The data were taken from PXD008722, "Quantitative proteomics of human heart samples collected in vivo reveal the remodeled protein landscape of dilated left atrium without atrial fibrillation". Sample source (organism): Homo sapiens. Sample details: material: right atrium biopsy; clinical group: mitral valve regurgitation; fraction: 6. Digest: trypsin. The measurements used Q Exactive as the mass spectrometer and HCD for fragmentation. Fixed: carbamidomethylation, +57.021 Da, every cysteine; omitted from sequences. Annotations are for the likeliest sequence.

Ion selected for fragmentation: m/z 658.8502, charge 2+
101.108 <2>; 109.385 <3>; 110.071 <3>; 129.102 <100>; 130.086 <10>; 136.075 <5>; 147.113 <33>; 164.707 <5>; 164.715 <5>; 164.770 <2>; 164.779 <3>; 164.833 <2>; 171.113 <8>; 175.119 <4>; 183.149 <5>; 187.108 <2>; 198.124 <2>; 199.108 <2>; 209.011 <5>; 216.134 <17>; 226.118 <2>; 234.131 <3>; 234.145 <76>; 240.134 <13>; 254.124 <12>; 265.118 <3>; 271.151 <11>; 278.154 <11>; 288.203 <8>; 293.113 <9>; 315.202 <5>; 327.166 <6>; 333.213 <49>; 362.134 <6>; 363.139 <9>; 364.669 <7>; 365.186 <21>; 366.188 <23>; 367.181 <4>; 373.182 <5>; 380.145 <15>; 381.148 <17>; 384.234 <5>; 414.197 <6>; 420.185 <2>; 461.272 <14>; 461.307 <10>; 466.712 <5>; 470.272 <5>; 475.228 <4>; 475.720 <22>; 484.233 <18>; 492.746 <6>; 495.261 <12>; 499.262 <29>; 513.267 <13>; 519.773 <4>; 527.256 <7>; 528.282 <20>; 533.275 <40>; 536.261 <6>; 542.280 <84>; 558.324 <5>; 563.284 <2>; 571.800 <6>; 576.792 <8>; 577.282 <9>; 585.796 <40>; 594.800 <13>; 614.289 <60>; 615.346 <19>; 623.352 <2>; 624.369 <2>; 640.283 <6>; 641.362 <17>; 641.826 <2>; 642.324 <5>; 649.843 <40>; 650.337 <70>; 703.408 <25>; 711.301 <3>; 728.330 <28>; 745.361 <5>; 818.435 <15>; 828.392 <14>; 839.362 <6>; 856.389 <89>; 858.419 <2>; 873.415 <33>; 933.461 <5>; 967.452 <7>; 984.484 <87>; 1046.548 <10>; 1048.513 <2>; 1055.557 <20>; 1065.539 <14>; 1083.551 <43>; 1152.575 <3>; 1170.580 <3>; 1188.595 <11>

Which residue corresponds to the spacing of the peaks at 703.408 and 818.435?
The peaks are 115.027 apart, matching aspartate (D) with residue mass 115.027.

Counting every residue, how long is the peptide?
Its length is 11 residues.

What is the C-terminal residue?
The residue is lysine (K).

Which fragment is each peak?
147.113 (y1 +K), 234.145 (y2 +S), 333.213 (y3 +V), 461.307 (y4 +K), 703.408 (y6 +NQ), 818.435 (y7 +D), 933.461 (y8 +N(+0.98)), 1046.548 (y9 +I), 271.151 (b2 +NR), 384.234 (b3 +I), 499.262 (b4 +N(+0.98)), 614.289 (b5 +D), 728.330 (b6 +N), 364.669 (b6++), 856.389 (b7 +Q), 984.484 (b8 +K), 492.746 (b8++), 1083.551 (b9 +V), 542.280 (b9++), 1170.580 (b10 +S), 585.796 (b10++), 129.102 (y1-H2O), 130.086 (y1-NH3), 216.134 (y2-H2O), 315.202 (y3-H2O), 254.124 (b2-NH3), 711.301 (b6-NH3), 839.362 (b7-NH3), 420.185 (b7-NH3++), 967.452 (b8-NH3), 484.233 (b8-NH3++), 1065.539 (b9-H2O), 533.275 (b9-H2O++), 1152.575 (b10-H2O), 576.792 (b10-H2O++), 577.282 (b10-NH3++), 828.392 (a7), 1055.557 (a9), 649.843 (precursor-H2O++), 650.337 (precursor-NH3++), 187.108 (internal-VS), 470.272 (internal-NQKV), 101.108 (imm. K)

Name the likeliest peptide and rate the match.
* NRIN(+0.98)DNQKVSK 99%

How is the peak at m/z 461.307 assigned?
The ion y4 gives the peak at m/z 461.307; it corresponds to the last 4 residues (KVSK), charge 1+.

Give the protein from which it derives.
Troponin T, cardiac muscle (TNNT2, P45379), residues 276 to 286.

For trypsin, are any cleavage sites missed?
2 (after R2 and K8).